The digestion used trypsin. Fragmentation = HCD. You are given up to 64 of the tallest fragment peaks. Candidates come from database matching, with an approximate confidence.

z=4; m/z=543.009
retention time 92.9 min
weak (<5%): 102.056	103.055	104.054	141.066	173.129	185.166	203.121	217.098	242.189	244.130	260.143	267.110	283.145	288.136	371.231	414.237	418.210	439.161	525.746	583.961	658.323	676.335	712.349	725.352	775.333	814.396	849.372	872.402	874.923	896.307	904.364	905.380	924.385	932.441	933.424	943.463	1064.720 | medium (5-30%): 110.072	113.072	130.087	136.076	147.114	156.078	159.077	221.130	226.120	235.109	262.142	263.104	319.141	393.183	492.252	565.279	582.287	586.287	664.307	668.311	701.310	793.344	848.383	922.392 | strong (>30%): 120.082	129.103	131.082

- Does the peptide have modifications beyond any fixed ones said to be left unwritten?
  No reportable modification.

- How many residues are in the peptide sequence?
  Number of residues: 20.

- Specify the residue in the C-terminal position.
  Lysine, written K.

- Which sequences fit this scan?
  GTFDGDKLGDLKEEGDVMDK (0.99)

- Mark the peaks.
  imm(F): 120.082
y1-H2O: 129.103
a2: 131.082
b2: 159.077
y8: 922.392
y1: 147.114
y2: 262.142
y10^2: 582.287
y6: 664.307
y3: 393.183
y1-NH3: 130.087
y4: 492.252
y7: 793.344
int FD: 263.104
y12^2: 668.311
int FD-CO: 235.109
y9^2: 525.746
y16^2: 874.923
b3-H2O: 288.136
int KL: 242.189
imm(E): 102.056
y2-H2O: 244.130
y7-H2O: 775.333
imm(M): 104.054
b2-H2O: 141.066
y17^2: 932.441
int LKE: 371.231
int GDKL: 414.237

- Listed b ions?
  b2.

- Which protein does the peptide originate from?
  Pumilio homolog 1 (PUM1, Q14671), residues 259 to 278.

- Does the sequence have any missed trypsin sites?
  2 left uncut: after K7 and K12.

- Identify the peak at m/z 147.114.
  m/z 147.114 represents y1, namely the last residue (K), charge 1+.